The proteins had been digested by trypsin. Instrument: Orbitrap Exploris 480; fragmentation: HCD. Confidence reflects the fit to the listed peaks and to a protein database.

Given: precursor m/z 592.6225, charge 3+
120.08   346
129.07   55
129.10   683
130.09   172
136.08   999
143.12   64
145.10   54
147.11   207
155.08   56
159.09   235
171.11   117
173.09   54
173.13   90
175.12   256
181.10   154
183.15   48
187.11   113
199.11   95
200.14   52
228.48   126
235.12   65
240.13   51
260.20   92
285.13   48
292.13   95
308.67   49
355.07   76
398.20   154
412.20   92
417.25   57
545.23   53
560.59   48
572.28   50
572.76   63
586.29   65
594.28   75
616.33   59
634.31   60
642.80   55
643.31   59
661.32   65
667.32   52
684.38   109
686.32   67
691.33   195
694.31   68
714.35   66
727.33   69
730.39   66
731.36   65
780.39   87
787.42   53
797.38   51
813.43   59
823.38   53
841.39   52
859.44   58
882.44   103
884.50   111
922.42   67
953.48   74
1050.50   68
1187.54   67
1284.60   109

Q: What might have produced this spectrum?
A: AGWKENHATFMNELK (99%)

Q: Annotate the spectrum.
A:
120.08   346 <immonium F>
129.07   55 <b2>
129.10   683 <y1-H2O>
130.09   172 <y1-NH3>
136.08   999 <unassigned>
143.12   64 <unassigned>
145.10   54 <unassigned>
147.11   207 <y1>
155.08   56 <unassigned>
159.09   235 <immonium W>
171.11   117 <unassigned>
173.09   54 <unassigned>
173.13   90 <unassigned>
175.12   256 <unassigned>
181.10   154 <unassigned>
183.15   48 <unassigned>
187.11   113 <unassigned>
199.11   95 <unassigned>
200.14   52 <unassigned>
228.48   126 <unassigned>
235.12   65 <unassigned>
240.13   51 <unassigned>
260.20   92 <y2>
285.13   48 <unassigned>
292.13   95 <unassigned>
308.67   49 <unassigned>
355.07   76 <unassigned>
398.20   154 <unassigned>
412.20   92 <b7²⁺>
417.25   57 <unassigned>
545.23   53 <unassigned>
560.59   48 <unassigned>
572.28   50 <b5>
572.76   63 <unassigned>
586.29   65 <unassigned>
594.28   75 <y10-NH3²⁺>
616.33   59 <unassigned>
634.31   60 <unassigned>
642.80   55 <unassigned>
643.31   59 <unassigned>
661.32   65 <unassigned>
667.32   52 <y11²⁺>
684.38   109 <unassigned>
686.32   67 <b6>
691.33   195 <unassigned>
694.31   68 <b12²⁺>
714.35   66 <unassigned>
727.33   69 <unassigned>
730.39   66 <unassigned>
731.36   65 <y12²⁺>
780.39   87 <unassigned>
787.42   53 <unassigned>
797.38   51 <unassigned>
813.43   59 <unassigned>
823.38   53 <b7>
841.39   52 <unassigned>
859.44   58 <unassigned>
882.44   103 <y7>
884.50   111 <unassigned>
922.42   67 <unassigned>
953.48   74 <y8>
1050.50   68 <unassigned>
1187.54   67 <y10-NH3>
1284.60   109 <unassigned>

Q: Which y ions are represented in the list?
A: y1, y2, y7, y8, y11 and y12.

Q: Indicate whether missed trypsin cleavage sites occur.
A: It contains 1, located after K4.